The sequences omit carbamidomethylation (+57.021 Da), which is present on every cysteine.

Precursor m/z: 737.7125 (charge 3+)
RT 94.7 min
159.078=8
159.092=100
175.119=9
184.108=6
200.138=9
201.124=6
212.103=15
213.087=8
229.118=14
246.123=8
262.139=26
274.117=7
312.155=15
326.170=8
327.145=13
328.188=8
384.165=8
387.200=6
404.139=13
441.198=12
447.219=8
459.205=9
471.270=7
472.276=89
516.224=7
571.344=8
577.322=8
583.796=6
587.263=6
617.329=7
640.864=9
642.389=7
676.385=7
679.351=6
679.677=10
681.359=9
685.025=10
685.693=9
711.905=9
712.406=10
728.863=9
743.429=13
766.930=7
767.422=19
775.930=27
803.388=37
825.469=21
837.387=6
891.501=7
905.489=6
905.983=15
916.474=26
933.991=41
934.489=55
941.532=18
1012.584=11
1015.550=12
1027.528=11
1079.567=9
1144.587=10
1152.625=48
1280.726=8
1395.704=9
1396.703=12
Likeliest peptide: ASWGCVQAAKPNPTTAVPIDK
How sure: 0.99
Other possibilities: none in contention
Molecular formula: C97H155N27O30S | Share of listed intensity explained: 68% | Cleavages seen: 15 of 20 | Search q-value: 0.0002 | Precursor neutral mass: 2210.116 Da | Cleavage: one end was not made by the enzyme | Order taken from the database: A1-S2, P11-N12, P13-T14, P18-I19, D20-K21
Fragment ions: imm W 159.09, y4 472.28, y18²⁺ 13C 934.49, y11 1152.63, y18²⁺ 933.99, y15²⁺ 775.93, y2 262.14, y16²⁺ 825.47, y15-NH3²⁺ 767.42, y9 941.53, internal-PN 212.10, internal-ID 229.12, y7 743.43, b3-H2O 327.15, internal-WGC 404.14, y14²⁺ 13C 712.41, y19³⁺ 685.03, internal-AK 200.14, y12²⁺ 640.86, y14²⁺ 711.91, internal-CVQA 459.21, internal-SW-CO 246.12, y5 571.34, b2 159.08, b4-H2O 384.17, internal-PID 326.17, y12 1280.73, y9²⁺ 471.27, internal-SW 274.12, y15-H2O²⁺ 766.93, y13²⁺ 676.39, y6 642.39, internal-PN-CO 184.11, internal-ID-CO 201.12, y17²⁺ 905.49

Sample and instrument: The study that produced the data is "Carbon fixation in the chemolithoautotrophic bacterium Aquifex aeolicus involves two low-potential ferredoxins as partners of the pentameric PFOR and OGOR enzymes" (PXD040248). The sample under study is from Aquifex aeolicus. Sample conditions: strain: VF5; material: cells; medium: SME mineral medium with thiosulfate under H2/CO2; time: late exponential phase; extract: total protein extract (5% SDS), S-Trap digestion. enzyme=trypsin. The instrument in this experiment was Q Exactive; ions were fragmented by HCD.